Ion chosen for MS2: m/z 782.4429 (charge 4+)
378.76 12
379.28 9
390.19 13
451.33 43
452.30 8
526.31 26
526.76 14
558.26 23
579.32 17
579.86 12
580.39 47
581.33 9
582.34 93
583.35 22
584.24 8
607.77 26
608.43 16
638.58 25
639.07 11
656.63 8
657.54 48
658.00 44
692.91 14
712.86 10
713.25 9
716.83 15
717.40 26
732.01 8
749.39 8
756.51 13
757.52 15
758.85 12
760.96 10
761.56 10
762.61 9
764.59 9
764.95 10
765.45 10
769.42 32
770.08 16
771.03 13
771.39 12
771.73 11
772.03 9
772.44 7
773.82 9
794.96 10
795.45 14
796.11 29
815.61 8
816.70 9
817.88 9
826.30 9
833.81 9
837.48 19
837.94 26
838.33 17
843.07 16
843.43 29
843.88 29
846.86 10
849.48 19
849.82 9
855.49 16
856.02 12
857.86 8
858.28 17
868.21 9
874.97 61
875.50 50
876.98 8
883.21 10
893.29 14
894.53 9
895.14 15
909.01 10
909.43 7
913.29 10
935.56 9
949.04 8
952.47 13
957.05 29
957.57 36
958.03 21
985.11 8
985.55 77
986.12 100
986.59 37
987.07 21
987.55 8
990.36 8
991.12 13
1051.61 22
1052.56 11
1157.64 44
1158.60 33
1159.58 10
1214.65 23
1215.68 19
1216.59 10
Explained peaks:
582.34 y2
985.55 b11 2+
1157.64 y7
451.33 y1
957.57 y11 2+
1158.60 y7 13C
769.42 b10 2+
1214.65 b7
1051.61 b6
583.35 y2 13C
1215.68 b7 13C
952.47 b5
1052.56 b6 13C
712.86 b9 2+
Possible peptides:
1. (tmtpro)-FLEEEVYPLLK(tmtpro)PYESVMK(tmtpro) - 99%
Modifications: a TMTpro tag on the N-terminus, a TMTpro tag on K11 and a TMTpro tag on K18
Chemical formula: C129[13C]21H235N23[15N]6O39S
Calculated monoisotopic mass: 3125.7544 Da
Source protein: Adenylosuccinate lyase (ADSL, P30566)
Taxon: Homo sapiens
Precursor neutral mass: 3125.742 Da
Order not fixed by the main ion series: F1-E5, P8-L9, P12-V16

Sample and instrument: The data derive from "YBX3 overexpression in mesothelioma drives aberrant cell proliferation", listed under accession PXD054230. Material from Homo sapiens was analysed. Experimental condition: material: cultured cells; mixed conditions: mesothelioma patient-derived cell lines 7T, 8T, 13T and healthy primary control cells. Enzyme used for proteolysis: trypsin. Mass spectrometer: Orbitrap Fusion Lumos. Fragmentation method: CID. Expect fragment mass errors of up to 0.5 m/z.